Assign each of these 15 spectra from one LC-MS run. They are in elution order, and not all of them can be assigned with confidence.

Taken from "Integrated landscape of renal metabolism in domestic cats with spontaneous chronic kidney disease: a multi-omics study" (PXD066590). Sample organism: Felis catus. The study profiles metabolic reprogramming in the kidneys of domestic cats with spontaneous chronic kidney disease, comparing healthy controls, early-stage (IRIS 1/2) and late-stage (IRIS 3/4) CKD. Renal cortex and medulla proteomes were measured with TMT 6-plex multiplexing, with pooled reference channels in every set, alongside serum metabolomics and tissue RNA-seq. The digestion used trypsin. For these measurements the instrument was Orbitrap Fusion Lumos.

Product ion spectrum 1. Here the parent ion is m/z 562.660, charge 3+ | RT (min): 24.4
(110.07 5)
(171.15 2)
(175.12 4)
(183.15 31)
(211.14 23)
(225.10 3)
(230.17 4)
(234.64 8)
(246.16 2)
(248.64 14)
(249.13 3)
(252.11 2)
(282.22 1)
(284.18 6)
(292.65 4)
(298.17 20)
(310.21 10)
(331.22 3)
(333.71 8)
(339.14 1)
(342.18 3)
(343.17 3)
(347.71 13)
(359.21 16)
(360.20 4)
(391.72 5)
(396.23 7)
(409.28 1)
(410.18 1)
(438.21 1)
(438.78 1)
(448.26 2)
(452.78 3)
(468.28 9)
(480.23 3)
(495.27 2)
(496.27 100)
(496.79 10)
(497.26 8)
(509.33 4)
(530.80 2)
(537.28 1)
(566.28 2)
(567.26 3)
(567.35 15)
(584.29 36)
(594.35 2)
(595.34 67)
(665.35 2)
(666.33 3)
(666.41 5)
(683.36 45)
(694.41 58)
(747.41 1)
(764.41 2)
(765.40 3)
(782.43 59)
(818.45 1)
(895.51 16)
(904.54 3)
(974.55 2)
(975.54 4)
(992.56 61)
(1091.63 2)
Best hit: [TMT6plex]-EHVVPIVVSHNAR
Conf.: near certain
Chemical formula: C72[13C]4H125N22[15N]O20
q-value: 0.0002
Observed mass: 1684.958 Da
Identified fragments:
175.12 y1
246.16 y2
360.20 y3
497.26 y4
249.13 y4++
584.29 y5
292.65 y5++
683.36 y6
342.18 y6++
782.43 y7
391.72 y7++
895.51 y8
448.26 y8++
992.56 y9
496.79 y9++
1091.63 y10
359.21 b1
496.27 b2
248.64 b2++
595.34 b3
298.17 b3++
694.41 b4
347.71 b4++
396.23 b5++
904.54 b6
452.78 b6++
343.17 y3-NH3
480.23 y4-NH3
566.28 y5-H2O
567.26 y5-NH3
665.35 y6-H2O
666.33 y6-NH3
764.41 y7-H2O
765.40 y7-NH3
974.55 y9-H2O
975.54 y9-NH3
331.22 a1
468.28 a2
567.35 a3
666.41 a4
183.15 int(PI-CO)
211.14 int(PI)
225.10 int(SH)
252.11 int(HN)
310.21 int(VPI)
339.14 int(SHN)
409.28 int(VVPI)
410.18 int(SHNA)
438.21 int(VSHN)
110.07 immonium H
230.17 intact tag

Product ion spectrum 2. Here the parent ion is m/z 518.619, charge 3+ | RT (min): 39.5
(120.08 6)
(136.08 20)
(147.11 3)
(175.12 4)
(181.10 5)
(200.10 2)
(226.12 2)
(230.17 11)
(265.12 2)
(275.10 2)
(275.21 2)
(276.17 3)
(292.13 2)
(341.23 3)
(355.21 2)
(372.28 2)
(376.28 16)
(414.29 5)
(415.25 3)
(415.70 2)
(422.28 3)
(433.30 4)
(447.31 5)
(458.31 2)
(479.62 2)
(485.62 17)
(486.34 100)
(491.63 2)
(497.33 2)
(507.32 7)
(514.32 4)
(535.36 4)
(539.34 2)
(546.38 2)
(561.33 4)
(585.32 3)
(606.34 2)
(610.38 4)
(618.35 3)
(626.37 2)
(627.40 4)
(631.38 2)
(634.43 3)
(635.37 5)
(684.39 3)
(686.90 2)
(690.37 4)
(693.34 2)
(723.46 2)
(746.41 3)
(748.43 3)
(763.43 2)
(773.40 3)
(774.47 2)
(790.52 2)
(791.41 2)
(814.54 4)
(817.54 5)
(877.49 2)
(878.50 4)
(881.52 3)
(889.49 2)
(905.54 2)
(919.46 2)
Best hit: [TMT6plex]-ALM[Oxidation]ETQQMK[TMT6plex]
Conf.: near certain
Chemical formula: C60[13C]8H118N14[15N]2O20S2
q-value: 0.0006
Observed mass: 1552.835 Da
Identified fragments:
376.28 y1
507.32 y2
635.37 y3
763.43 y4
414.29 b2
561.33 b3
690.37 b4
791.41 b5
618.35 y3-NH3
746.41 y4-NH3
497.33 b3-CH4SO
626.37 b4-CH4SO
773.40 b5-H2O
230.17 intact tag

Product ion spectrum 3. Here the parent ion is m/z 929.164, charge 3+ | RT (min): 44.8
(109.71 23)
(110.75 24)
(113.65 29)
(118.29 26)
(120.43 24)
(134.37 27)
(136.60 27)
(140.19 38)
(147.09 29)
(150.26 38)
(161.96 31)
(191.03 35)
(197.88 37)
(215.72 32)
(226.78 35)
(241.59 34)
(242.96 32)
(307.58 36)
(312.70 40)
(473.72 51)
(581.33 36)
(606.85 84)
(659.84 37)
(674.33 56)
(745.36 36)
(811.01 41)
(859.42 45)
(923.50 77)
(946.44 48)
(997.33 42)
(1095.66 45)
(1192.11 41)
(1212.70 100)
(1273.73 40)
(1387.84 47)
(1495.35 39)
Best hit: [TMT6plex]-NTNDANSC[Carbamidomethyl]QIIIPQNQVNRK[TMT6plex]
Conf.: very likely
Chemical formula: C110[13C]8H199N35[15N]2O38S
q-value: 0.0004
Observed mass: 2784.470 Da
Identified fragments:
1212.70 y8
606.85 y8++
674.33 b4
745.36 b5
859.42 b6
946.44 b7
923.50 prec-NH3+++

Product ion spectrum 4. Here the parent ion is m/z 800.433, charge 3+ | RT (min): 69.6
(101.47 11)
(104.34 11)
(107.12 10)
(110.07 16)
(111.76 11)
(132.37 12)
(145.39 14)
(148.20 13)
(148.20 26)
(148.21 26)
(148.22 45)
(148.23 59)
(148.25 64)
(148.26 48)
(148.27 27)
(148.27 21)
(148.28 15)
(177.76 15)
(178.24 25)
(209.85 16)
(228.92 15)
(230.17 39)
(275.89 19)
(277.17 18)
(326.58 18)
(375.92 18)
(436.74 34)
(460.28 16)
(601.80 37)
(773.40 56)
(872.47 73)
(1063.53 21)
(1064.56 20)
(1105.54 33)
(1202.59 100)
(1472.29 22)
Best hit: [TMT6plex]-AAAGDSAVLVLPPSPGPHSSSPR
Conf.: toss-up
Observed mass: 2398.277 Da
Identified fragments:
1105.54 y11
1202.59 y12
601.80 y12++
773.40 b7
872.47 b8
1064.56 b21++
110.07 immonium H
230.17 intact tag

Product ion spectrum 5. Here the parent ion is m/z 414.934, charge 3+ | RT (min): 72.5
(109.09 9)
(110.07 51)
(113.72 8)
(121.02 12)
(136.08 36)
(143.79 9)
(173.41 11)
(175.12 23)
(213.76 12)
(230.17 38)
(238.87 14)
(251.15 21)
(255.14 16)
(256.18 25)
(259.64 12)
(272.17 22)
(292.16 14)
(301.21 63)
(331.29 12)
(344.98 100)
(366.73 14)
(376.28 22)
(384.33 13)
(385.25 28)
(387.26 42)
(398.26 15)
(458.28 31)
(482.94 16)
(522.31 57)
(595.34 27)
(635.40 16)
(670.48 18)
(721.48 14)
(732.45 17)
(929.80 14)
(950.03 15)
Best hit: [TMT6plex]-ALPPLHLPR
Conf.: near certain
Chemical formula: C56[13C]4H100N15[15N]O12
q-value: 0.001
Observed mass: 1241.780 Da
Identified fragments:
175.12 y1
272.17 y2
385.25 y3
522.31 y4
635.40 y5
732.45 y6
366.73 y6++
301.21 b1
721.48 b5
255.14 y2-NH3
110.07 immonium H
230.17 intact tag

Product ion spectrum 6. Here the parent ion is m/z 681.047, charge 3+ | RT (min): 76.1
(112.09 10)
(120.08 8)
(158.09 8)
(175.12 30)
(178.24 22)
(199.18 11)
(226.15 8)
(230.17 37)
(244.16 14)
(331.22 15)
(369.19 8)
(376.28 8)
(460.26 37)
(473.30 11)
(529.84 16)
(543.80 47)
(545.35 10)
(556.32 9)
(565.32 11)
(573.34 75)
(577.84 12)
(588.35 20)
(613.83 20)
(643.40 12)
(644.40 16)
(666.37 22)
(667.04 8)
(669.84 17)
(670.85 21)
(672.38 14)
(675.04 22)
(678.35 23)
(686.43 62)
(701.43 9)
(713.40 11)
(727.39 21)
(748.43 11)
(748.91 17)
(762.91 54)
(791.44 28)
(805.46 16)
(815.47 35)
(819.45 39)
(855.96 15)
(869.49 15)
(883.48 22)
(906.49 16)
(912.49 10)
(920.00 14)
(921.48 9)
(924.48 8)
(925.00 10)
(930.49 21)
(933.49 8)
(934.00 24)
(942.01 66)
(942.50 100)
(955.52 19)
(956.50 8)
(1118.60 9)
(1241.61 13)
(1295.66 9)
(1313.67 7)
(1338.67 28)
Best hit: [TMT6plex]-TELLPGDRDNLAIQTR
Conf.: near certain
Chemical formula: C84[13C]4H150N25[15N]O29
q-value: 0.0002
Observed mass: 2040.119 Da
Identified fragments:
175.12 y1
588.35 y5
701.43 y6
815.47 y7
930.49 y8
543.80 y9++
678.35 y12++
791.44 y14++
855.96 y15++
331.22 b1
460.26 b2
573.34 b3
686.43 b4
955.52 b7
556.32 b8++
613.83 b9++
670.85 b10++
727.39 b11++
762.91 b12++
819.45 b13++
883.48 b14++
934.00 b15++
158.09 y1-NH3
912.49 y8-H2O
1241.61 y11-NH3
1338.67 y12-NH3
669.84 y12-NH3++
925.00 b15-H2O++
545.35 a3
675.04 prec-H2O+++
112.09 immonium R-NH3
230.17 intact tag

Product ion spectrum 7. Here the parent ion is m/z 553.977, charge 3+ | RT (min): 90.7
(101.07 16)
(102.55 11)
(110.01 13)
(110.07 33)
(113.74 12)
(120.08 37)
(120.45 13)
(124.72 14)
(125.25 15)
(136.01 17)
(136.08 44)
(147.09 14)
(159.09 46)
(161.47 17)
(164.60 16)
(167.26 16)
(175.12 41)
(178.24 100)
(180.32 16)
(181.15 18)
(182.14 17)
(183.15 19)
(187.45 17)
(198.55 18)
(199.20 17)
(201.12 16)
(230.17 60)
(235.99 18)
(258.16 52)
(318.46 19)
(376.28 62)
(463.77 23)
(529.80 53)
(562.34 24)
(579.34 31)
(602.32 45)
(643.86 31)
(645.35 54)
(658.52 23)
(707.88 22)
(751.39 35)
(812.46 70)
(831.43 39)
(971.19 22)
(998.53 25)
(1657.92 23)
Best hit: [TMT6plex]-ERFWPLVEQAR
Conf.: near certain
Chemical formula: C74[13C]4H119N20[15N]O19
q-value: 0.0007
Observed mass: 1658.909 Da
Identified fragments:
175.12 y1
602.32 y5
812.46 y7
998.53 y8
258.16 b2++
529.80 b6++
579.34 b7++
643.86 b8++
707.88 b9++
645.35 b3-NH3
831.43 b4-NH3
101.07 immonium Q
120.08 immonium F
159.09 immonium W
230.17 intact tag

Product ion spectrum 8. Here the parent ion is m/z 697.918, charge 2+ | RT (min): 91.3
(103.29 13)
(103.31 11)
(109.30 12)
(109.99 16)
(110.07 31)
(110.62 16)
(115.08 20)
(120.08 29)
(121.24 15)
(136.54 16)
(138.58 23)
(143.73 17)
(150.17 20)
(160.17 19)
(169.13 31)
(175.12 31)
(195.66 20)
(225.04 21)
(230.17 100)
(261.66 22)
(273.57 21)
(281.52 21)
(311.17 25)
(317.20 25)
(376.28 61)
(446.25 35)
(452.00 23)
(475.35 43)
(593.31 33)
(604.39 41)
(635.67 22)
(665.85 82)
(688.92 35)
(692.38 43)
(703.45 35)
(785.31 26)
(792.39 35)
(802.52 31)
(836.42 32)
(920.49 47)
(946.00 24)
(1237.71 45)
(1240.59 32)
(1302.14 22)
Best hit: [TMT6plex]-SEFVVEVK[TMT6plex]
Conf.: near certain
Chemical formula: C59[13C]8H109N11[15N]2O18
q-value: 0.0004
Observed mass: 1393.821 Da
Identified fragments:
376.28 y1
475.35 y2
604.39 y3
703.45 y4
802.52 y5
317.20 b1
446.25 b2
593.31 b3
692.38 b4
920.49 b6
688.92 prec-H2O++
120.08 immonium F
230.17 intact tag

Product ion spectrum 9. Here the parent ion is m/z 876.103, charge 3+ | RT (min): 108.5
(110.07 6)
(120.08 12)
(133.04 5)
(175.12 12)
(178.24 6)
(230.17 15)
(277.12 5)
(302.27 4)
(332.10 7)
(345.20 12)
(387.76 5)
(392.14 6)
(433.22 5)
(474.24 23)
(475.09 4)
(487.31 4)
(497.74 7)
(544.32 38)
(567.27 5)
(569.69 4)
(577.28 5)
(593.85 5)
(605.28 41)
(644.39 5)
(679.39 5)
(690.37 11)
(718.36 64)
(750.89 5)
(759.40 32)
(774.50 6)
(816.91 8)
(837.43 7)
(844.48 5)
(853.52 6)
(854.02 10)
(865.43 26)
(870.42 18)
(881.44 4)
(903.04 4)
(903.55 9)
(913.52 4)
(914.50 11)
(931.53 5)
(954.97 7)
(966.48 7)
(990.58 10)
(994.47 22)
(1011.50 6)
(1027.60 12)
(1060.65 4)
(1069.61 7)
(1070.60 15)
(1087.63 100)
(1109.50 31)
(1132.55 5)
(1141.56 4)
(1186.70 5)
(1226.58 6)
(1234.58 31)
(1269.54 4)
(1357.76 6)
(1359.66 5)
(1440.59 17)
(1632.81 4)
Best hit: [TMT6plex]-DEMIFEDC[Carbamidomethyl]GNVPSEIK[TMT6plex]ER
Conf.: near certain
Chemical formula: C106[13C]8H182N26[15N]2O38S2
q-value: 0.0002
Observed mass: 2625.287 Da
Identified fragments:
175.12 y1
774.50 y4
387.76 y4++
903.55 y5
990.58 y6
1087.63 y7
544.32 y7++
1186.70 y8
593.85 y8++
1357.76 y10
679.39 y10++
759.40 y11++
1632.81 y12
816.91 y12++
881.44 y13++
954.97 y14++
1011.50 y15++
1141.56 y17++
345.20 b1
474.24 b2
605.28 b3
718.36 b4
865.43 b5
994.47 b6
1109.50 b7
1269.54 b8
1440.59 b10
1226.58 b17++
644.39 y3-NH3
1069.61 y7-H2O
1070.60 y7-NH3
750.89 y11-NH3++
1132.55 y17-H2O++
577.28 a3
690.37 a4
966.48 a6
870.42 prec-NH3+++
277.12 int(FE)
332.10 int(C[Carbamidomethyl]GN)
392.14 int(FED)
487.31 int(K[TMT6plex]E)
913.52 int(PSEIK[TMT6plex]E)
120.08 immonium F
133.04 immonium C(cam)
230.17 intact tag

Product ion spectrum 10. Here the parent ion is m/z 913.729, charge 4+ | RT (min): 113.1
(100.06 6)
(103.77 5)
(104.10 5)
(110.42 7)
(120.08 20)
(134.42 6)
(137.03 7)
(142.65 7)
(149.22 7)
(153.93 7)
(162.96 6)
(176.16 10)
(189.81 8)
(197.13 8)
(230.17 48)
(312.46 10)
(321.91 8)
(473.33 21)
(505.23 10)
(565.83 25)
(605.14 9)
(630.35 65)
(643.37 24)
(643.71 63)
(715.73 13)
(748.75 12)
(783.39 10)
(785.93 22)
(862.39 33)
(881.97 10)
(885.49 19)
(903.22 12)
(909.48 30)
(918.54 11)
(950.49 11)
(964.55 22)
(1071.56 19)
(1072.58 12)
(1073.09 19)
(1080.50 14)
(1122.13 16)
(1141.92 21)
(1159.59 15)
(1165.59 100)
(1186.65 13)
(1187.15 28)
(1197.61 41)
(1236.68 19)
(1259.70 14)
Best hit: [TMT6plex]-TC[Carbamidomethyl]EGGQFATVEVTDK[TMT6plex]PVDEGLREAMPK[TMT6plex]
Conf.: very likely
Chemical formula: C149[13C]12H262N37[15N]3O51S2
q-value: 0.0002
Observed mass: 3650.887 Da
Identified fragments:
473.33 y2
565.83 y8++
1259.70 y9
630.35 y9++
785.93 y12++
964.55 y13++
643.37 y13+++
1072.58 y15++
1122.13 y16++
1186.65 y17++
862.39 b6
1080.50 b8
909.48 prec-NH3++++
120.08 immonium F
230.17 intact tag
1073.09 y15++ 13C
1187.15 y17++ 13C

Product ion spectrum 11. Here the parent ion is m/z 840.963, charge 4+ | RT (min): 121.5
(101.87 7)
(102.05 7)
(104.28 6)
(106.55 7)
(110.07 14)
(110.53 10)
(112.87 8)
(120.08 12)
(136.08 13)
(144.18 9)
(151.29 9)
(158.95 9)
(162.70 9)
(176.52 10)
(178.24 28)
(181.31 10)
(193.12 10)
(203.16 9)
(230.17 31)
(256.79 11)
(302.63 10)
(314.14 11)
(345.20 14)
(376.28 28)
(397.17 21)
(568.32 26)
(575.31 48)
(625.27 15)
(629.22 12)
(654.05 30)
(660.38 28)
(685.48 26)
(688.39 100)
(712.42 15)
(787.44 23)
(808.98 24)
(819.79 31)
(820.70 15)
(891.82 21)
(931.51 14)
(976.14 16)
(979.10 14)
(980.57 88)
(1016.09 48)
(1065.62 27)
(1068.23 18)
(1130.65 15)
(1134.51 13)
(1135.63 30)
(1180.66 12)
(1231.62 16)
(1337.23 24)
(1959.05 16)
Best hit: [TMT6plex]-DMVLPTDTEVAPAK[TMT6plex]DAIPFK[TMT6plex]ETER
Conf.: very likely
Chemical formula: C141[13C]12H249N32[15N]3O46S
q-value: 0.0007
Observed mass: 3359.823 Da
Identified fragments:
1135.63 y7
568.32 y7++
660.38 y9++
980.57 y13++
654.05 y13+++
1016.09 y14++
1065.62 y15++
1180.66 y17++
787.44 y17+++
1337.23 y20++
891.82 y20+++
345.20 b1
575.31 b3
688.39 b4
1231.62 b9
314.14 int(PTD)
712.42 int(PAK[TMT6plex]DA)
102.05 immonium E
120.08 immonium F
230.17 intact tag

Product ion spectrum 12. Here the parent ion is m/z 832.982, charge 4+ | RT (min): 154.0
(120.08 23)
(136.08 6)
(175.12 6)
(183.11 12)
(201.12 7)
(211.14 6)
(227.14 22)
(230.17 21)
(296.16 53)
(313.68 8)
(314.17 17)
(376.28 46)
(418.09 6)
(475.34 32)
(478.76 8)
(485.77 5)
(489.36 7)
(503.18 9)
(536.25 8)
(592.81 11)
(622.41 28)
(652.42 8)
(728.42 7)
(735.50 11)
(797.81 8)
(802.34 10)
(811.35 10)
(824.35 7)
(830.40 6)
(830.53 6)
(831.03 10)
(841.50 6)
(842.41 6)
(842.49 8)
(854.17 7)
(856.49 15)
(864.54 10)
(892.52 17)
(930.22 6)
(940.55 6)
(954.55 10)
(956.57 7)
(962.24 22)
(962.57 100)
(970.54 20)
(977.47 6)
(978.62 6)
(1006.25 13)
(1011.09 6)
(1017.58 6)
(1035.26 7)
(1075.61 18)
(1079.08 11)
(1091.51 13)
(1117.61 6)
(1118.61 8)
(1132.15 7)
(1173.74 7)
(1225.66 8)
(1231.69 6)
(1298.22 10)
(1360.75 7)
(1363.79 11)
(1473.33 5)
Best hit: [Acetyl]-ALSMPLNGLK[TMT6plex]EEDK[TMT6plex]EPVIELFVK[TMT6plex]
Conf.: near certain
Chemical formula: C144[13C]12H257N30[15N]3O43S
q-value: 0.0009
Observed mass: 3327.899 Da
Identified fragments:
376.28 y1
475.34 y2
622.41 y3
735.50 y4
864.54 y5
1173.74 y8
830.53 y10++
854.17 y16+++
962.24 y19+++
227.14 b2
314.17 b3
296.16 b3-H2O
1118.61 b16-NH3++
120.08 immonium F
230.17 intact tag
831.03 y10++ 13C

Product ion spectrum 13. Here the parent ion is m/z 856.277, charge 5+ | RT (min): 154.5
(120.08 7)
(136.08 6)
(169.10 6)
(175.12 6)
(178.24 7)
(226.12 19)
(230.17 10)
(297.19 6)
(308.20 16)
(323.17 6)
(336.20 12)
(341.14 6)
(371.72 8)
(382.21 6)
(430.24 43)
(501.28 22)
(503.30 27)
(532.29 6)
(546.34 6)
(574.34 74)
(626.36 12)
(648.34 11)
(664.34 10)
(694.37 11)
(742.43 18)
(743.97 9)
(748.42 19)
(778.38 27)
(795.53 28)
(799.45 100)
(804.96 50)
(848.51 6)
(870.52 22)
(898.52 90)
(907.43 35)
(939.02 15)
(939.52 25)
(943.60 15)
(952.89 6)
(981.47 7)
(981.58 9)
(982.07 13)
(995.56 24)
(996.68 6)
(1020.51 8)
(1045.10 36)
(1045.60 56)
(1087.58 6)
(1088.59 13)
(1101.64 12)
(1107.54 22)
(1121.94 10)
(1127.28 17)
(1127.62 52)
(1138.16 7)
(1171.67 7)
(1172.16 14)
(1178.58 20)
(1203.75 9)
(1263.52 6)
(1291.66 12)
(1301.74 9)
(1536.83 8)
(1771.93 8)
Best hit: [TMT6plex]-TTAAPAGVPPLPQDLEFTK[TMT6plex]LPNGLVIASLENYAPASR
Conf.: near certain
Chemical formula: C189[13C]8H316N46[15N]2O57
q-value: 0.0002
Observed mass: 4276.349 Da
Identified fragments:
175.12 y1
430.24 y4
501.28 y5
664.34 y6
778.38 y7
907.43 y8
1020.51 y9
1107.54 y10
1178.58 y11
1291.66 y12
1771.93 y17
1172.16 y20++
1536.83 y26++
1127.28 y29+++
503.30 b3
574.34 b4
742.43 b6
799.45 b7
898.52 b8
995.56 b9
546.34 a4
870.52 a8
169.10 int(AP)
226.12 int(PQ)
308.20 int(PPL)
341.14 int(PQD)
382.21 int(LPNG)
648.34 int(PPLPQD)
120.08 immonium F
136.08 immonium Y
230.17 intact tag
1127.62 y29+++ 13C

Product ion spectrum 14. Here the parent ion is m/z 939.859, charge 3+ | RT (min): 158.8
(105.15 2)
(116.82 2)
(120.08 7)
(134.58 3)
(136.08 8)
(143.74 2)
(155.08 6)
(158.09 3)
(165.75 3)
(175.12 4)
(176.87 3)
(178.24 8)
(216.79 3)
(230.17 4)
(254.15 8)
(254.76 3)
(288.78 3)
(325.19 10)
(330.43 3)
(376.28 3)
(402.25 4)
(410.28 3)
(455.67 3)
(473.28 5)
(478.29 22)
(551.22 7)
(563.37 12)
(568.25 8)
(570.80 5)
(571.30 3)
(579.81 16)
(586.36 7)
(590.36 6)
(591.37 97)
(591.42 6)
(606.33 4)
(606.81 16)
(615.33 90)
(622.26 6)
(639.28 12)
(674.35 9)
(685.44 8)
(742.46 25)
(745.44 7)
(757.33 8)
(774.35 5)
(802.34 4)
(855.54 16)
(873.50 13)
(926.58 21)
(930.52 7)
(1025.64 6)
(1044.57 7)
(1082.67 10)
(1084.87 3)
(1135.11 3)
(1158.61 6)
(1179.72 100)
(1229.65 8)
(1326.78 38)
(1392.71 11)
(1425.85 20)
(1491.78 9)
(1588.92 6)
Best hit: [TMT6plex]-TFIPGQGNNAYVFPGVALGVIAGGIR
Conf.: near certain
Chemical formula: C128[13C]4H206N33[15N]O34
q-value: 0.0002
Observed mass: 2816.555 Da
Identified fragments:
175.12 y1
402.25 y4
473.28 y5
586.36 y6
685.44 y7
742.46 y8
855.54 y9
926.58 y10
1025.64 y11
1082.67 y12
1179.72 y13
590.36 y13++
1326.78 y14
1425.85 y15
1588.92 y16
478.29 b2
591.37 b3
745.44 b5
873.50 b6
930.52 b7
1044.57 b8
1158.61 b9
1229.65 b10
1392.71 b11
1491.78 b12
158.09 y1-NH3
563.37 a3
155.08 int(PG)
254.15 int(PGV)
325.19 int(PGVA)
568.25 int(PGQGNN)
120.08 immonium F
136.08 immonium Y
230.17 intact tag

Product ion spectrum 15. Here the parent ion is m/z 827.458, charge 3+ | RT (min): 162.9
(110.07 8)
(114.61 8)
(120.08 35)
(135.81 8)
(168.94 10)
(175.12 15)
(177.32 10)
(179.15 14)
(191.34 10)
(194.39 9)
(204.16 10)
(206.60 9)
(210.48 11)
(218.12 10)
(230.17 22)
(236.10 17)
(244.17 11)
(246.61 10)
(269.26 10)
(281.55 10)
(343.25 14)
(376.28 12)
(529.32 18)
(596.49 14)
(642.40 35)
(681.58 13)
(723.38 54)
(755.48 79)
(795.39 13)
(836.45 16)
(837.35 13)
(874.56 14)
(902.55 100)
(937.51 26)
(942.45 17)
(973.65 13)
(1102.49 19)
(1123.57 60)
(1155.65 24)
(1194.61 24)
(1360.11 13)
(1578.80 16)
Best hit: [TMT6plex]-LGELLFPSSLAGETLGSFSGLR
Conf.: near certain
Chemical formula: C110[13C]4H183N26[15N]O34
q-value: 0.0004
Observed mass: 2479.352 Da
Identified fragments:
175.12 y1
723.38 y7
836.45 y8
937.51 y9
1123.57 y11
1194.61 y12
1578.80 y16
343.25 b1
529.32 b3
642.40 b4
755.48 b5
902.55 b6
1155.65 b9-H2O
874.56 a6
120.08 immonium F
230.17 intact tag